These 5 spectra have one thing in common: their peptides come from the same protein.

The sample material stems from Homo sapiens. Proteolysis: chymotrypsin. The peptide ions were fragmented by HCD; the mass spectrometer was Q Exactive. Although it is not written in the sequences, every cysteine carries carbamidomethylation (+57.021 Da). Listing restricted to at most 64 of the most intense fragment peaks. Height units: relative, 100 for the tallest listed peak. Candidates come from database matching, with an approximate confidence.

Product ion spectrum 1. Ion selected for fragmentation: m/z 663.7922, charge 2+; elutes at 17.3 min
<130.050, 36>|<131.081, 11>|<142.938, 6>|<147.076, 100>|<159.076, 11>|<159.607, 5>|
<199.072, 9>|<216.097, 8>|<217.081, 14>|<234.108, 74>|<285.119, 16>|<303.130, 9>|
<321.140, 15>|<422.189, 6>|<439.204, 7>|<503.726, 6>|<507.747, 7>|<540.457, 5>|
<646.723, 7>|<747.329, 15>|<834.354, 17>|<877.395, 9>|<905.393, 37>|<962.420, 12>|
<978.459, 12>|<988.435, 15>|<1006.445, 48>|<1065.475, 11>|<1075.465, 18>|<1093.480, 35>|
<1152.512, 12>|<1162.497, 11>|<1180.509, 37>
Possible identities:
1) SAESRESSATSSQ, 99%
Matched peaks:
<130.050, 36> [y1-17]|<131.081, 11> [a2]|<142.938, 6> [?]|<147.076, 100> [y1]|<159.076, 11> [b2]|<159.607, 5> [?]|
<199.072, 9> [?]|<216.097, 8> [y2-18]|<217.081, 14> [y2-17]|<234.108, 74> [y2]|<285.119, 16> [?]|<303.130, 9> [y3-18]|
<321.140, 15> [y3]|<422.189, 6> [y4]|<439.204, 7> [?]|<503.726, 6> [b10(2+)]|<507.747, 7> [?]|<540.457, 5> [?]|
<646.723, 7> [?]|<747.329, 15> [b7]|<834.354, 17> [b8]|<877.395, 9> [?]|<905.393, 37> [b9]|<962.420, 12> [?]|
<978.459, 12> [?]|<988.435, 15> [b10-18]|<1006.445, 48> [b10]|<1065.475, 11> [a11]|<1075.465, 18> [b11-18]|<1093.480, 35> [b11]|
<1152.512, 12> [a12]|<1162.497, 11> [b12-18]|<1180.509, 37> [b12]

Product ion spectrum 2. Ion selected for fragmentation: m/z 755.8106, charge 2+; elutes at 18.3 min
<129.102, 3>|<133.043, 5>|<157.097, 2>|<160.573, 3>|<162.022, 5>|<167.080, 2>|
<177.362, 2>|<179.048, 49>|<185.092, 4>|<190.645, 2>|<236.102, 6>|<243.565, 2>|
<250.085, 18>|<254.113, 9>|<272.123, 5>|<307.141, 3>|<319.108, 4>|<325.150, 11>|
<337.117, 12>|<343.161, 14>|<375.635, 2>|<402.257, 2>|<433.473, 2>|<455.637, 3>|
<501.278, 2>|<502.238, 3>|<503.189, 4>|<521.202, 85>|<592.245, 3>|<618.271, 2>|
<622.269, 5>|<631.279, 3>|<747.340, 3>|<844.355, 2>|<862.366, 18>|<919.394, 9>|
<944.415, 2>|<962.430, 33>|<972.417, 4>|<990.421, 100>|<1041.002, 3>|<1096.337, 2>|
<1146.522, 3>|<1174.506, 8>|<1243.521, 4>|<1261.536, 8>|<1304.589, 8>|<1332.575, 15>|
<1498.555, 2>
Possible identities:
1) GSRNSSTGDGAPSSAC, 99%
Matched peaks:
<129.102, 3> [?]|<133.043, 5> [C(cam) immonium]|<157.097, 2> [internal PS-28]|<160.573, 3> [?]|<162.022, 5> [?]|<167.080, 2> [internal PS-18]|
<177.362, 2> [?]|<179.048, 49> [y1]|<185.092, 4> [internal PS]|<190.645, 2> [?]|<236.102, 6> [?]|<243.565, 2> [?]|
<250.085, 18> [y2]|<254.113, 9> [internal PSS-18]|<272.123, 5> [internal PSS]|<307.141, 3> [?]|<319.108, 4> [y3-18]|<325.150, 11> [?]|
<337.117, 12> [y3]|<343.161, 14> [internal APSS]|<375.635, 2> [?]|<402.257, 2> [?]|<433.473, 2> [?]|<455.637, 3> [?]|
<501.278, 2> [?]|<502.238, 3> [b5]|<503.189, 4> [y5-18]|<521.202, 85> [y5]|<592.245, 3> [y6]|<618.271, 2> [?]|
<622.269, 5> [b14-18(2+)]|<631.279, 3> [b14(2+)]|<747.340, 3> [b8]|<844.355, 2> [b9-18]|<862.366, 18> [b9]|<919.394, 9> [b10]|
<944.415, 2> [?]|<962.430, 33> [a11]|<972.417, 4> [b11-18]|<990.421, 100> [b11]|<1041.002, 3> [?]|<1096.337, 2> [?]|
<1146.522, 3> [?]|<1174.506, 8> [b13]|<1243.521, 4> [b14-18]|<1261.536, 8> [b14]|<1304.589, 8> [a15]|<1332.575, 15> [b15]|
<1498.555, 2> [?]

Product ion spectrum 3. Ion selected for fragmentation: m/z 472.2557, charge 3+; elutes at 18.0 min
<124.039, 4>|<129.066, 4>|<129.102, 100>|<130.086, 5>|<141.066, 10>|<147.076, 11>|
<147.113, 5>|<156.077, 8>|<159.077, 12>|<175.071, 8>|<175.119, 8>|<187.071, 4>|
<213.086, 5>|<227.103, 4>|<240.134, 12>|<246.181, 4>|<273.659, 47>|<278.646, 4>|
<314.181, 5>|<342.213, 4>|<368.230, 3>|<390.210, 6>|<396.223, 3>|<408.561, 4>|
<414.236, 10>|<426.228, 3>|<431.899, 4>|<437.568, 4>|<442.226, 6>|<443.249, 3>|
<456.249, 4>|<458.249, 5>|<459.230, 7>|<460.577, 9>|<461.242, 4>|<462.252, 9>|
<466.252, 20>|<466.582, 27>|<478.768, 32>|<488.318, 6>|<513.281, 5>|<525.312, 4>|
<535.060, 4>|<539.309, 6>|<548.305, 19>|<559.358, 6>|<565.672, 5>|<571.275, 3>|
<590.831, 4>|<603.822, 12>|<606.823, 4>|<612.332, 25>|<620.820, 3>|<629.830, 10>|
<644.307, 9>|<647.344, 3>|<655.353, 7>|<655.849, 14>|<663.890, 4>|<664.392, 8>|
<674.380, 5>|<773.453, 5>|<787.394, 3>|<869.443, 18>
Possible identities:
1) SSQRPVVDRQSR, 99%
Matched peaks:
<124.039, 4> [?]|<129.066, 4> [?]|<129.102, 100> [?]|<130.086, 5> [?]|<141.066, 10> [?]|<147.076, 11> [a2]|
<147.113, 5> [?]|<156.077, 8> [?]|<159.077, 12> [?]|<175.071, 8> [b2]|<175.119, 8> [y1]|<187.071, 4> [?]|
<213.086, 5> [?]|<227.103, 4> [?]|<240.134, 12> [?]|<246.181, 4> [?]|<273.659, 47> [y4(2+)]|<278.646, 4> [b5(2+)]|
<314.181, 5> [?]|<342.213, 4> [?]|<368.230, 3> [?]|<390.210, 6> [y3]|<396.223, 3> [?]|<408.561, 4> [?]|
<414.236, 10> [y10(3+)]|<426.228, 3> [b8-18(2+)]|<431.899, 4> [?]|<437.568, 4> [?]|<442.226, 6> [?]|<443.249, 3> [?]|
<456.249, 4> [?]|<458.249, 5> [?]|<459.230, 7> [b4]|<460.577, 9> [?]|<461.242, 4> [?]|<462.252, 9> [?]|
<466.252, 20> [prec-18(3+)]|<466.582, 27> [prec-17(3+)]|<478.768, 32> [y8(2+)]|<488.318, 6> [?]|<513.281, 5> [b9(2+)]|<525.312, 4> [?]|
<535.060, 4> [?]|<539.309, 6> [?]|<548.305, 19> [y9-17(2+)]|<559.358, 6> [?]|<565.672, 5> [?]|<571.275, 3> [?]|
<590.831, 4> [?]|<603.822, 12> [?]|<606.823, 4> [?]|<612.332, 25> [y10-17(2+)]|<620.820, 3> [b11(2+)]|<629.830, 10> [?]|
<644.307, 9> [y5-17]|<647.344, 3> [?]|<655.353, 7> [b6]|<655.849, 14> [y11-17(2+)]|<663.890, 4> [?]|<664.392, 8> [?]|
<674.380, 5> [?]|<773.453, 5> [?]|<787.394, 3> [?]|<869.443, 18> [b8]

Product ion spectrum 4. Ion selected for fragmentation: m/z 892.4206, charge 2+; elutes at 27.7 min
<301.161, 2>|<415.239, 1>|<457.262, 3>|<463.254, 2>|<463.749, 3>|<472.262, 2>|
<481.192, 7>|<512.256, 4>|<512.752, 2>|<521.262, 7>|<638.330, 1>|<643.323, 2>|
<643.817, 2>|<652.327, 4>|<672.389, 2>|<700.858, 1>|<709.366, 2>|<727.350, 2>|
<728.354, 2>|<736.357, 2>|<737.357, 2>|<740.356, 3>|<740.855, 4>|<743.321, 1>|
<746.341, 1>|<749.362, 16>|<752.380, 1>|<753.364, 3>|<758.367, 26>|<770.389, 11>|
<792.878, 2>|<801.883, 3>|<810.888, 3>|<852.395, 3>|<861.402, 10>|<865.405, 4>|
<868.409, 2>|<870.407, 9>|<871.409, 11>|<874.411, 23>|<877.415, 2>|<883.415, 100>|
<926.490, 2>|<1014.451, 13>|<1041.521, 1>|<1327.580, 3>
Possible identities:
1) GSRRPTDRDYVPDSY, 99%
Matched peaks:
<301.161, 2> [b3]|<415.239, 1> [?]|<457.262, 3> [b4]|<463.254, 2> [?]|<463.749, 3> [b8(2+)]|<472.262, 2> [?]|
<481.192, 7> [y4]|<512.256, 4> [b9-18(2+)]|<512.752, 2> [b9-17(2+)]|<521.262, 7> [b9(2+)]|<638.330, 1> [b6-17]|<643.323, 2> [b11-18(2+)]|
<643.817, 2> [b11-17(2+)]|<652.327, 4> [b11(2+)]|<672.389, 2> [?]|<700.858, 1> [b12(2+)]|<709.366, 2> [?]|<727.350, 2> [?]|
<728.354, 2> [?]|<736.357, 2> [?]|<737.357, 2> [?]|<740.356, 3> [?]|<740.855, 4> [?]|<743.321, 1> [y6]|
<746.341, 1> [?]|<749.362, 16> [b13-18(2+)]|<752.380, 1> [b7-18]|<753.364, 3> [b7-17]|<758.367, 26> [b13(2+)]|<770.389, 11> [b7]|
<792.878, 2> [b14-18(2+)]|<801.883, 3> [b14(2+)]|<810.888, 3> [?]|<852.395, 3> [?]|<861.402, 10> [?]|<865.405, 4> [?]|
<868.409, 2> [?]|<870.407, 9> [?]|<871.409, 11> [?]|<874.411, 23> [?]|<877.415, 2> [?]|<883.415, 100> [prec-18(2+)]|
<926.490, 2> [b8]|<1014.451, 13> [y8]|<1041.521, 1> [b9]|<1327.580, 3> [y11]

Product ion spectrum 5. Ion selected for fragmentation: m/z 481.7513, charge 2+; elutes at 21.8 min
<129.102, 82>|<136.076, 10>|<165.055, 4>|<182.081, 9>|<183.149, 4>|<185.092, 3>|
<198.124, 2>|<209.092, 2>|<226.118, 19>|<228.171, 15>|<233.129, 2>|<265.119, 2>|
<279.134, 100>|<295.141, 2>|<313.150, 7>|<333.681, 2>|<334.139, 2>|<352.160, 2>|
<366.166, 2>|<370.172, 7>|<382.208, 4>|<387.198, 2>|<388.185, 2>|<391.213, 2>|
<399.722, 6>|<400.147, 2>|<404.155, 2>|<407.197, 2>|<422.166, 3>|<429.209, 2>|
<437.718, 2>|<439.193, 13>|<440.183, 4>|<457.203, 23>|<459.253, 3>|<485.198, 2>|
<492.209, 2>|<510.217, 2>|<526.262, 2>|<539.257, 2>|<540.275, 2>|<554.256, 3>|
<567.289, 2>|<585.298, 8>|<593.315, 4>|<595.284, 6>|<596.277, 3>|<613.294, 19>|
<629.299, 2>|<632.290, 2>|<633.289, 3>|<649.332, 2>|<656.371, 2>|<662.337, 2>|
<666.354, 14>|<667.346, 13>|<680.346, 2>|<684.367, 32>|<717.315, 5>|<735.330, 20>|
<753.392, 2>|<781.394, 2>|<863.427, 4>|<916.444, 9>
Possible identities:
1) VKPQSGSPY, 99%
Matched peaks:
<129.102, 82> [?]|<136.076, 10> [Y immonium]|<165.055, 4> [?]|<182.081, 9> [y1]|<183.149, 4> [?]|<185.092, 3> [internal SP]|
<198.124, 2> [internal PQ-28]|<209.092, 2> [?]|<226.118, 19> [internal PQ]|<228.171, 15> [b2]|<233.129, 2> [?]|<265.119, 2> [?]|
<279.134, 100> [y2]|<295.141, 2> [internal PQS-18]|<313.150, 7> [internal PQS]|<333.681, 2> [b7-18(2+)]|<334.139, 2> [?]|<352.160, 2> [?]|
<366.166, 2> [y3]|<370.172, 7> [internal PQSG]|<382.208, 4> [b8-18(2+)]|<387.198, 2> [?]|<388.185, 2> [?]|<391.213, 2> [b8(2+)]|
<399.722, 6> [?]|<400.147, 2> [?]|<404.155, 2> [?]|<407.197, 2> [?]|<422.166, 3> [?]|<429.209, 2> [?]|
<437.718, 2> [?]|<439.193, 13> [?]|<440.183, 4> [?]|<457.203, 23> [internal PQSGS]|<459.253, 3> [?]|<485.198, 2> [?]|
<492.209, 2> [y5-18]|<510.217, 2> [y5]|<526.262, 2> [?]|<539.257, 2> [?]|<540.275, 2> [?]|<554.256, 3> [internal PQSGSP]|
<567.289, 2> [?]|<585.298, 8> [?]|<593.315, 4> [?]|<595.284, 6> [?]|<596.277, 3> [?]|<613.294, 19> [?]|
<629.299, 2> [?]|<632.290, 2> [?]|<633.289, 3> [?]|<649.332, 2> [?]|<656.371, 2> [a7]|<662.337, 2> [?]|
<666.354, 14> [b7-18]|<667.346, 13> [b7-17]|<680.346, 2> [?]|<684.367, 32> [b7]|<717.315, 5> [y7-18]|<735.330, 20> [y7]|
<753.392, 2> [?]|<781.394, 2> [?]|<863.427, 4> [y8]|<916.444, 9> [?]

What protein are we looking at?
Protein PRRC2B (PRRC2B, Q5JSZ5).